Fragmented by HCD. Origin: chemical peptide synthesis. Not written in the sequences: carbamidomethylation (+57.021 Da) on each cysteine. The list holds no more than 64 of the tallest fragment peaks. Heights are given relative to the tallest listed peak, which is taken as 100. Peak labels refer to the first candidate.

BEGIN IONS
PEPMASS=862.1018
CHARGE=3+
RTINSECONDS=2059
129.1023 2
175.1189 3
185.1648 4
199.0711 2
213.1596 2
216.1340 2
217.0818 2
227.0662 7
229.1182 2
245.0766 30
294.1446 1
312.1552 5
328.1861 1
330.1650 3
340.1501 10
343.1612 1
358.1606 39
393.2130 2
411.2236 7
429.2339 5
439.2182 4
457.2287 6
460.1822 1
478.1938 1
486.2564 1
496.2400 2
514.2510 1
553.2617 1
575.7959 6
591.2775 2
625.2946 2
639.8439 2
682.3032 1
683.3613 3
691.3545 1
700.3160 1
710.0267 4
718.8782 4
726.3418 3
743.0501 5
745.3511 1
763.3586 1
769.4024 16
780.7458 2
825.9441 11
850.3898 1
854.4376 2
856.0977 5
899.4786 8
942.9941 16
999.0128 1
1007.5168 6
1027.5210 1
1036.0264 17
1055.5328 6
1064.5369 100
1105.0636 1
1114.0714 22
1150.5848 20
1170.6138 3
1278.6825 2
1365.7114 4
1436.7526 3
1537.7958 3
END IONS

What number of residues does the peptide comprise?
24 residues long.

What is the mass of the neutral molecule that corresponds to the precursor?
The neutral mass is 2583.284 Da, from (m/z − 1.00728) × 3.

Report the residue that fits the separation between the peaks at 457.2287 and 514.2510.
The distance between the peaks is 57.0223, which fits the residue mass of glycine (G), 57.0215.

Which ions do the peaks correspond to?
175.1189 → y1 +R
625.2946 → y5
726.3418 → y6 +T
854.4376 → y7 +K
1150.5848 → y10 +PAQ
575.7959 → y10 2+
1278.6825 → y11 +K
639.8439 → y11 2+
1365.7114 → y12 +S
683.3613 → y12 2+
1436.7526 → y13 +A
718.8782 → y13 2+
1537.7958 → y14 +T
769.4024 → y14 2+
825.9441 → y15 2+ +I
899.4786 → y16 2+ +F
942.9941 → y17 2+ +S
1007.5168 → y18 2+ +E
1036.0264 → y19 2+ +G
1064.5369 → y20 2+ +G
1114.0714 → y21 2+ +V
743.0501 → y21 3+
1170.6138 → y22 2+ +L
780.7458 → y22 3+
245.0766 → b2 +ED
358.1606 → b3 +L
457.2287 → b4 +V
514.2510 → b5 +G
700.3160 → b7 +GE
1027.5210 → y19-NH3 2+
1055.5328 → y20-H2O 2+
1105.0636 → y21-H2O 2+
227.0662 → b2-H2O
340.1501 → b3-H2O
439.2182 → b4-H2O
496.2400 → b5-H2O
553.2617 → b6-H2O
682.3032 → b7-H2O
217.0818 → a2
330.1650 → a3
429.2339 → a4
486.2564 → a5
856.0977 → parent-H2O 3+
185.1648 → int LV-CO
213.1596 → int LV
216.1340 → int SK
229.1182 → int DL
328.1861 → int DLV
343.1612 → int VGGE

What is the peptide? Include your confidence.
EDLVGGESFITASKPAQKTSSFER
How sure: firm, 99%